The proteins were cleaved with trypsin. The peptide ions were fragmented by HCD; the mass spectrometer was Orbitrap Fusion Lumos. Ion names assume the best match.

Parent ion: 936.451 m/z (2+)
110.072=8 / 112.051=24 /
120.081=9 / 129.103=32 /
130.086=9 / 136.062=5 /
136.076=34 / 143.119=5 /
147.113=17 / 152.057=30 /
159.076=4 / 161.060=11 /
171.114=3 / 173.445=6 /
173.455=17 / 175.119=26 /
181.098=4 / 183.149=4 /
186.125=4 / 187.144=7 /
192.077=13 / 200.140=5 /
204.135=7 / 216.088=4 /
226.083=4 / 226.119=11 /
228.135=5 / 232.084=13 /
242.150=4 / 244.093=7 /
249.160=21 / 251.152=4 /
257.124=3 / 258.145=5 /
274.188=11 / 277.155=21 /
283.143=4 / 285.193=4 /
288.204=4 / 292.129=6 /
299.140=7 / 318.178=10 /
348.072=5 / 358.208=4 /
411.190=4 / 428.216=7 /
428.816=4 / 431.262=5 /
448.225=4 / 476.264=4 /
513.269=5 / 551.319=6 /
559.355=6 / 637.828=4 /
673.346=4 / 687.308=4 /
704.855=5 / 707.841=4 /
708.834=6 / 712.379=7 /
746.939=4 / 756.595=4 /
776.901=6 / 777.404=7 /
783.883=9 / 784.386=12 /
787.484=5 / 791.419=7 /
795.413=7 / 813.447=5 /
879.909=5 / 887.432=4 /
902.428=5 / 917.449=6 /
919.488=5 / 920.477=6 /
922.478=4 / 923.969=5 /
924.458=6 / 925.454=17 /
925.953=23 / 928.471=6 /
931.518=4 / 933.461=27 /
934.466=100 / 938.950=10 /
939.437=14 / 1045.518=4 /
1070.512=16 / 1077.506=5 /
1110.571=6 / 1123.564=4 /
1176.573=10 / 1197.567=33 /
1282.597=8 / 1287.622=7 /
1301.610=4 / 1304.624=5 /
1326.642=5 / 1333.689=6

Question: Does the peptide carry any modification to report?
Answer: Yes. On the peptide: carbamidomethylation on C7.

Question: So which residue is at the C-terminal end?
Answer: Residue: lysine (K).

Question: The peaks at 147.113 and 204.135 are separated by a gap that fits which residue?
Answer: The step is 57.022; glycine (G) has residue mass 57.021 and matches it.

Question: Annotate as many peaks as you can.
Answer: 129.103: y1-H2O; 130.086: y1-NH3; 136.076: immonium Y; 147.113: y1; 186.125: y2-H2O; 204.135: y2; 249.160: a2; 277.155: b2; 318.178: y3; 431.262: y4; 559.355: y5; 707.841: y12-H2O 2+; 879.909: y14 2+; 1176.573: y10; 1304.624: y11

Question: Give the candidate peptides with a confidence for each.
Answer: {"IYYQQDC[+57.0215]DLNKLNGK": "near certain"}

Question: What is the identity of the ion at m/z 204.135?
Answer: m/z 204.135 is labelled y2, which refers to the last 2 residues (GK), charge 1+.

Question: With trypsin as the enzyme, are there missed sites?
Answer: Yes; the enzyme missed 1, after K11.

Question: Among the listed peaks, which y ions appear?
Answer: y1, y2, y3, y4, y5, y10, y11 and y14.

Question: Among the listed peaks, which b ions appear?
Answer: b2.